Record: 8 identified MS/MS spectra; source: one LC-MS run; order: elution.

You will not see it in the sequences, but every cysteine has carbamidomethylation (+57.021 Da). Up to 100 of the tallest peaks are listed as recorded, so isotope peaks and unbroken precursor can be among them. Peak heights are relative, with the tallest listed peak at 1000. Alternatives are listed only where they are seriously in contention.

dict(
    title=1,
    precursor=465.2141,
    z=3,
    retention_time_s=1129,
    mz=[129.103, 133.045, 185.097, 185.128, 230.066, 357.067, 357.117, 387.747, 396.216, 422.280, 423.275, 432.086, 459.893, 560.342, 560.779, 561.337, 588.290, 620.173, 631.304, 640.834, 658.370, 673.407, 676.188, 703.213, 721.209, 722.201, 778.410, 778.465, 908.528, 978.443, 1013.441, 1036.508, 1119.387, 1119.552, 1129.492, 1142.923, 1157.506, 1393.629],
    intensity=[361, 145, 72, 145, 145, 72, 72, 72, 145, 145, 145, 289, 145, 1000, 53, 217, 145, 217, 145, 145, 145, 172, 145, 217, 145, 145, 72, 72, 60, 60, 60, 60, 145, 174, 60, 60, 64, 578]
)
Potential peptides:
1. CNDDDTIGDLKK	0.90
Bond coverage: 4 of 11 | From protein: Ubiquitin-like protein 5 (LOC101490403, A0A1S2YB54) | Protein positions: 18-29
Annotation: y(5)+ at 560.342 | precursor+ at 1393.629 | y(1)-H2O+ at 129.103 | b(5)+ at 620.173 | b(6)-H2O+ at 703.213 | y(10)+ at 1119.552 | a(1)+ at 133.045 | b(6)+ at 721.209

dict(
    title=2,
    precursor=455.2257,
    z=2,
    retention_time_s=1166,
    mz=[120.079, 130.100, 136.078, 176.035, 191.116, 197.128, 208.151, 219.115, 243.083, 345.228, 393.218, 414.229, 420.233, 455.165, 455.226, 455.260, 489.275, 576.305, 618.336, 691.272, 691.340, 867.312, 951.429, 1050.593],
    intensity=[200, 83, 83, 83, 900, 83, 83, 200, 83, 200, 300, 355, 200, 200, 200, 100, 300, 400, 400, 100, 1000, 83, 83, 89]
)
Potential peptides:
1. AFDSGSGLR	0.99
Bond coverage: 4 of 8 | From protein: 28 kDa ribonucleoprotein, chloroplastic (LOC101499157, A0A1S2Z6C6) | Protein positions: 210-218
Annotation: y(7)+ at 691.340 | a(2)+ at 191.116 | y(6)+ at 576.305 | y(5)+ at 489.275 | Imm-F at 120.079 | b(2)+ at 219.115 | y(3)+ at 345.228 | precursor++ at 455.226

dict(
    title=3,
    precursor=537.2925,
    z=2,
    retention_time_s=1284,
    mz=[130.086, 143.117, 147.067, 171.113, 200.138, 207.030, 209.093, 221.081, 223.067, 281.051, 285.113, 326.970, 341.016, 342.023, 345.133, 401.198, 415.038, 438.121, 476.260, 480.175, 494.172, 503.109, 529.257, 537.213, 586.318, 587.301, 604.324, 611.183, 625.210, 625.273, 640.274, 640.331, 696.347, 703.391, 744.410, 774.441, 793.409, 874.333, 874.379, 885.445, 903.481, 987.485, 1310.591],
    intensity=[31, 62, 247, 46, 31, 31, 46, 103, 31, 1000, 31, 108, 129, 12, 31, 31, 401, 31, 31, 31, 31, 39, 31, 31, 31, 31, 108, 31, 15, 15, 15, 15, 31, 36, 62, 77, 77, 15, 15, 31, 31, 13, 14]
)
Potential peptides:
1. GLEAVQTEVK	0.90
Bond coverage: 4 of 9 | From protein: aminocyclopropanecarboxylate oxidase (LOC101495891, A0A1S2YB16) | Protein positions: 73-82
Annotation: y(5)+ at 604.324 | y(7)+ at 774.441 | a(2)+ at 143.117 | b(2)+ at 171.113 | y(6)+ at 703.391 | y(1)-NH3+ at 130.086 | y(5)-H2O+ at 586.318 | y(5)-NH3+ at 587.301 | y(8)+ at 903.481

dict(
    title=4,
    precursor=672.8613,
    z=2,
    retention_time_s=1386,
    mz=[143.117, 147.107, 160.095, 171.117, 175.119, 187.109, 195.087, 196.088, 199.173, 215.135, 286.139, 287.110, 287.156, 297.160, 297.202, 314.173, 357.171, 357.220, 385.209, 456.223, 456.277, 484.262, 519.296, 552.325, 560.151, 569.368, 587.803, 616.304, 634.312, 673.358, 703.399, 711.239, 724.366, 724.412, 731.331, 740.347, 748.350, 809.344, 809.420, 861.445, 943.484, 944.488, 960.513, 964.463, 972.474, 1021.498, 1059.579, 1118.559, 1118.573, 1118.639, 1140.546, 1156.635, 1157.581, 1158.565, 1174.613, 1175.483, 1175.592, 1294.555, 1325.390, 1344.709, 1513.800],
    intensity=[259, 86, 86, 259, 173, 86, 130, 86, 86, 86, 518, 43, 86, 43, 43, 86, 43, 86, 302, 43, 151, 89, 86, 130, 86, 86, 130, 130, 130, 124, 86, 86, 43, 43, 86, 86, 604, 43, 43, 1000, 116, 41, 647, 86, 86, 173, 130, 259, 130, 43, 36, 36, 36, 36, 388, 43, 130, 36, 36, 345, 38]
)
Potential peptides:
1. GIDVVLNDESKR	0.99
Bond coverage: 8 of 11
Annotation: y(7)+ at 861.445 | y(8)+ at 960.513 | y(6)+ at 748.350 | b(3)+ at 286.139 | y(10)+ at 1174.613 | precursor+ at 1344.709 | b(4)+ at 385.209 | a(2)+ at 143.117 | y(1)+ at 175.119 | y(10)++ at 587.803 | y(5)-H2O+ at 616.304 | y(5)+ at 634.312 | y(9)+ at 1059.579 | y(8)-NH3+ at 943.484 | int DVV at 314.173 | y(4)+ at 519.296 | y(6)-NH3+ at 731.331 | b(8)-NH3+ at 809.420 | y(8)-NH3+ iso1 at 944.488 | y(10)-NH3+ at 1157.581

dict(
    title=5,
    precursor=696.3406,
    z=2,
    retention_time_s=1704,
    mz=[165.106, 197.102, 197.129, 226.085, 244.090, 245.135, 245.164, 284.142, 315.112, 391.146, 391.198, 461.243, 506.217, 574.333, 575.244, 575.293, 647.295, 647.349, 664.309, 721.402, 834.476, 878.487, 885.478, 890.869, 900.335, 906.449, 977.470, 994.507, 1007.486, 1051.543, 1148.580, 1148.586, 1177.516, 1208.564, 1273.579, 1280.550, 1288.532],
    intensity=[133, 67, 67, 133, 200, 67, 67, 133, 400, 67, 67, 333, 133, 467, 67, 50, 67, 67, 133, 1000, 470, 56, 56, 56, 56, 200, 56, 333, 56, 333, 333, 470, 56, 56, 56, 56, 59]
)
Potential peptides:
1. ENPGCLFIATNR	0.99
Bond coverage: 7 of 11
Annotation: y(6)+ at 721.402 | y(10)+ at 1148.586 | y(7)+ at 834.476 | y(5)+ at 574.333 | int PGC at 315.112 | y(4)+ at 461.243 | y(8)+ at 994.507 | y(9)+ at 1051.543 | b(2)+ at 244.090 | b(2)-H2O+ at 226.085 | y(8)-NH3+ at 977.470

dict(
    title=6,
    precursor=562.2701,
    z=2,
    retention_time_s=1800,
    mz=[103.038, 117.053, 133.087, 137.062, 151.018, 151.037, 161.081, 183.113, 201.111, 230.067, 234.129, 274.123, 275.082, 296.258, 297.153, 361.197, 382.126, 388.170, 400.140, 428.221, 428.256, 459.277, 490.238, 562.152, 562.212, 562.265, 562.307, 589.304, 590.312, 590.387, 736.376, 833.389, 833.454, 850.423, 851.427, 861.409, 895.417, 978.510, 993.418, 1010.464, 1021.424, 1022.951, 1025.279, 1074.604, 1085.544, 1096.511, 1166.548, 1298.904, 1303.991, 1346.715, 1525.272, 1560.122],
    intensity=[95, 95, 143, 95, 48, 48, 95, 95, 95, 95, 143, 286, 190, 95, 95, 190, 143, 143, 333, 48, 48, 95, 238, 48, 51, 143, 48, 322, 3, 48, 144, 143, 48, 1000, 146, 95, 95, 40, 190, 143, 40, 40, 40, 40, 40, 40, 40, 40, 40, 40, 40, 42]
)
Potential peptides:
1. LCNFVEWR	0.99
Bond coverage: 6 of 7
Annotation: y(6)+ at 850.423 | y(4)+ at 589.304 | b(2)+ at 274.123 | y(3)+ at 490.238 | int CN at 275.082 | y(2)+ at 361.197 | y(7)-NH3+ at 993.418 | y(6)+ iso1 at 851.427 | y(5)+ at 736.376 | y(6)-NH3+ at 833.389 | b(3)+ at 388.170 | int FVEW at 562.265 | y(7)+ at 1010.464 | y(4)+ iso1 at 590.312

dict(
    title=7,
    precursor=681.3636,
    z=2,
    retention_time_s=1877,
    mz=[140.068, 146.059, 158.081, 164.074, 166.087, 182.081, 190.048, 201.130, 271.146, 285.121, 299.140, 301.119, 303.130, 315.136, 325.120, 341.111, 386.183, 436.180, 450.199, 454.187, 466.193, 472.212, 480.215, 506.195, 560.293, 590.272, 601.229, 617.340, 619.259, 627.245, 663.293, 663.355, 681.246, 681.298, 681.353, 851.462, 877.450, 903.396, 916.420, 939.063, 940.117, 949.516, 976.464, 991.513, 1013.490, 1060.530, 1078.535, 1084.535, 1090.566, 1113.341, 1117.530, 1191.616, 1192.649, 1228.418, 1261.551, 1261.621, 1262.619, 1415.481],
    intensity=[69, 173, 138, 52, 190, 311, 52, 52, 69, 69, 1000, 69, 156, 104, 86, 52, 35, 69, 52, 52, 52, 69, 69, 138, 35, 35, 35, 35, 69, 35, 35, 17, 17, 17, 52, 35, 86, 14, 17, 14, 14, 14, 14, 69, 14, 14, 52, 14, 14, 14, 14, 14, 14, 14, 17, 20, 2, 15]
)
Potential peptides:
1. VALSNPYGNWIK	0.90
Bond coverage: 5 of 11 | From protein: glutamate synthase (ferredoxin) (LOC101506279, A0A1S2XST0) | Protein positions: 514-525
Annotation: y(7)+ at 877.450 | y(8)+ at 991.513 | y(9)+ at 1078.535 | y(5)+ at 617.340 | y(9)-H2O+ at 1060.530 | b(10)-H2O+ at 1084.535 | y(10)+ at 1191.616

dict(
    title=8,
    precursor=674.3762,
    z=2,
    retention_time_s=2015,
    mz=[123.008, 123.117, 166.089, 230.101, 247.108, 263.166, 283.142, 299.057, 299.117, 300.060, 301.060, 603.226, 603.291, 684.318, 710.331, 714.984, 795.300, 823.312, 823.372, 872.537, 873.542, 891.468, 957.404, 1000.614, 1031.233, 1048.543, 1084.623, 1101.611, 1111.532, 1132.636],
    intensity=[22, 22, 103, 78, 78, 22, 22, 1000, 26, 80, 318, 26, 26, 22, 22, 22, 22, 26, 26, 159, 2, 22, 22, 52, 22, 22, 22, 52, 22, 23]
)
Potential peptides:
1. VM[Oxidation]TQPINLIFR	0.90
Bond coverage: 3 of 10
Annotation: y(7)+ at 872.537 | b(2)+ at 247.108 | y(8)+ at 1000.614 | y(9)-NH3+ at 1084.623 | y(7)+ iso1 at 873.542

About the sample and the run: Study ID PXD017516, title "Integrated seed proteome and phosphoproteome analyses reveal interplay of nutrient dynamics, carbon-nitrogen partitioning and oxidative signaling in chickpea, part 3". The sample was obtained from Cicer arietinum. Phenol extraction with methanolic ammonium acetate precipitation, TFE-based in-solution trypsin digestion, TiO2 phosphopeptide enrichment; LC-MS/MS on TripleTOF 6600. Proteins were subjected to digestion with trypsin. Which instrument? TripleTOF 6600.